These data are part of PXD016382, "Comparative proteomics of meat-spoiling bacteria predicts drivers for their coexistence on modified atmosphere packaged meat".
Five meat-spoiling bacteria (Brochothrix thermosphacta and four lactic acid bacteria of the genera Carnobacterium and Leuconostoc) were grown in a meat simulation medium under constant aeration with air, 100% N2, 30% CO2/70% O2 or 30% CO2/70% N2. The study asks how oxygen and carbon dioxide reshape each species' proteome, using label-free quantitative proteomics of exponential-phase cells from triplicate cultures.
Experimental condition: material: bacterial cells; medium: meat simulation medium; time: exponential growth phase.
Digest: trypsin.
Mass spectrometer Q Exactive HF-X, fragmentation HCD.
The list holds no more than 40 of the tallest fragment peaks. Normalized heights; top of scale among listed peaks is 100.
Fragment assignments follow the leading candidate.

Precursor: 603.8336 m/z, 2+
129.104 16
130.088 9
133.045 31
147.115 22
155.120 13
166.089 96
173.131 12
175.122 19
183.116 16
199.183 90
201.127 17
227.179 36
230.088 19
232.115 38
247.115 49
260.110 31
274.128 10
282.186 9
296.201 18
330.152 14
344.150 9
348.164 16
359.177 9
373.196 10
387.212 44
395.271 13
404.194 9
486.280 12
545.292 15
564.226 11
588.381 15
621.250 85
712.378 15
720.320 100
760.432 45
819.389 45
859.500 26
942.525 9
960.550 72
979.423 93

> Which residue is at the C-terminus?
The residue is lysine (K).

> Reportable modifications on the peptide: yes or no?
Yes. Reportable: oxidation on M2.

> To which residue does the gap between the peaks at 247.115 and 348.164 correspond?
The two peaks differ by 101.049; this matches threonine (T), residue mass 101.048.

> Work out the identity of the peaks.
147.12 (y1 +K), 588.38 (y5), 760.43 (y7 +GD), 859.50 (y8 +V), 960.55 (y9 +T), 247.12 (b2 +VM(+15.99)), 348.16 (b3 +T), 129.10 (y1-H2O), 130.09 (y1-NH3), 545.29 (y10-H2O(2+)), 183.12 (b2-CH4SO), 330.15 (b3-H2O)

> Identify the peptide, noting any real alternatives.
VM(+15.99)TVGDTQLVK
Confidence in the match: 0.99
Probably mixed in: IIC(+57.02)VVGC(+57.02)GGDR, charge 2, m/z 603.30; its peaks: 175.12 (y1), 227.18 (b2), 387.21 (b3), 404.19 (y4), 486.28 (b4), 564.23 (y5), 621.25 (y6), 720.32 (y7), 819.39 (y8), 979.42 (y9)